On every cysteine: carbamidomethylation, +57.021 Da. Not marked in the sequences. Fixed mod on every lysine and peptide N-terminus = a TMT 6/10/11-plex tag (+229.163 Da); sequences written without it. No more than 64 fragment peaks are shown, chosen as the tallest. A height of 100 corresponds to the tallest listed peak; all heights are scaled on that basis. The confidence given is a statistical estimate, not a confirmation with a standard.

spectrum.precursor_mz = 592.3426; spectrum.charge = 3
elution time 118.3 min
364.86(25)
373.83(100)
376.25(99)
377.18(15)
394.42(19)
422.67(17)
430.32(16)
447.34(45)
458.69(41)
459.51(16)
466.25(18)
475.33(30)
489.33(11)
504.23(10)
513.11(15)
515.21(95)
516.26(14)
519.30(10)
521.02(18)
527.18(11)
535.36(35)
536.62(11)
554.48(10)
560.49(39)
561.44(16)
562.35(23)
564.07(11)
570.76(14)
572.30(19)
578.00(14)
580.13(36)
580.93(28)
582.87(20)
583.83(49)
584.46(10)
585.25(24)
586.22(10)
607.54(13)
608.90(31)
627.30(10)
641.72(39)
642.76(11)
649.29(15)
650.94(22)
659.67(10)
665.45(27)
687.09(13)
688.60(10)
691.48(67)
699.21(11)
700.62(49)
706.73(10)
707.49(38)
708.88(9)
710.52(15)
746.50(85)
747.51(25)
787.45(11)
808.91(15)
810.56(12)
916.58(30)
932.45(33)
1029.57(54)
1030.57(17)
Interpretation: NLCAVELPSSVK
Chance of being right: 99%
Modified residues: only the fixed ones; Calculated mass: 1774.0065 Da; Intensity explained: 51%; Backbone bonds with an ion: 8 of 11; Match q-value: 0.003; From protein: Sacsin (SACS, Q9NZJ4); Location: 2023-2034; Organism: Homo sapiens; Observed mass: 1774.006 Da
Marked peaks: 373.83 = y5++ | 376.25 = y1 | 515.21 = b7++ | 746.50 = y5 | 691.48 = b11-H2O++ | 1029.57 = b7 | 700.62 = b11++ | 458.69 = b6++ | 580.13 = y9++ | 916.58 = b6 | 475.33 = y2 | 747.51 = y5 isotope | 562.35 = y3 | 650.94 = b10++ or y10-H2O++ | 1030.57 = b7 isotope | 430.32 = y6++ | 649.29 = y4 | 377.18 = y1 isotope | 607.54 = b9++ | 564.07 = b8++ | 787.45 = b5

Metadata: In terms of species, the sample is from Homo sapiens. The proteins underwent trypsin digestion. Instrument = Orbitrap Fusion; fragmentation = CID. Low-resolution MS/MS; allow 0.5 m/z on fragment masses.